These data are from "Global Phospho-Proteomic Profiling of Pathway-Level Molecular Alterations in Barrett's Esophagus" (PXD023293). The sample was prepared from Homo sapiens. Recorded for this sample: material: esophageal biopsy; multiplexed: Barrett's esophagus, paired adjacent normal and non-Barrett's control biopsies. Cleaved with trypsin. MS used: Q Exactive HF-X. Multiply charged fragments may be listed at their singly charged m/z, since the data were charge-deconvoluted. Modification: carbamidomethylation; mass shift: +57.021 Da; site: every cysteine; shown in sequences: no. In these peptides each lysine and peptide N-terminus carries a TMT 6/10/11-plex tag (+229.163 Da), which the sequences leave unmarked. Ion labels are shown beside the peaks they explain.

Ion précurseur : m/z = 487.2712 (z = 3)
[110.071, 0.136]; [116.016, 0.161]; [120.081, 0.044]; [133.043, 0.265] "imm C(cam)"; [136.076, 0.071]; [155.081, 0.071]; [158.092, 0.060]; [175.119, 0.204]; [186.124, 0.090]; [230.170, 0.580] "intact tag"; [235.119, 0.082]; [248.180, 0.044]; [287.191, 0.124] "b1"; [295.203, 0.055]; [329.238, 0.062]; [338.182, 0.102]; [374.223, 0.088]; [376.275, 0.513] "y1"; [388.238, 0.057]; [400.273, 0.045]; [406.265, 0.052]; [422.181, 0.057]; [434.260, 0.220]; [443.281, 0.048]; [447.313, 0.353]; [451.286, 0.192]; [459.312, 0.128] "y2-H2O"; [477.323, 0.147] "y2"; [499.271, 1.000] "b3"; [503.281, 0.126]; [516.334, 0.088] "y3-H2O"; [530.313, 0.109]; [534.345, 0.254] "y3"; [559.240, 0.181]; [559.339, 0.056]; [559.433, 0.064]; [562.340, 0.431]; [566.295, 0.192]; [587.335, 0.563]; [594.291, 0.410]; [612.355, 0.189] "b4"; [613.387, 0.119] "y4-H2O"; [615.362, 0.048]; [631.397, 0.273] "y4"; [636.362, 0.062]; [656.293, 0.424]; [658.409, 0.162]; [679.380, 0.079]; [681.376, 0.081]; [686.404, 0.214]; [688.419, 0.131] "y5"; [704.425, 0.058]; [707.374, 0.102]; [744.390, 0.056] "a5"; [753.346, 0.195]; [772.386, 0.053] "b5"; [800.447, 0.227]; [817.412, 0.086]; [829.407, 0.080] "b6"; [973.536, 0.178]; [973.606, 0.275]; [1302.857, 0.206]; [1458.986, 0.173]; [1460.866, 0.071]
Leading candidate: GPDICGPGTK
Posterior probability: 0.99
Lower-ranked matches: none close
Mods: only the fixed ones
Calculated monoisotopic mass: 1458.7906 Da
Precursor mass error: +0.8 ppm
Share of listed intensity explained: 36%
Backbone bonds with an ion: 8 of 9
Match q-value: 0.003
Source protein: Calreticulin (CALR, P27797)
Protein positions: 133-142
Organism: Homo sapiens
Measured neutral mass: 1458.792 Da
Stretches of unproven order: P2-D3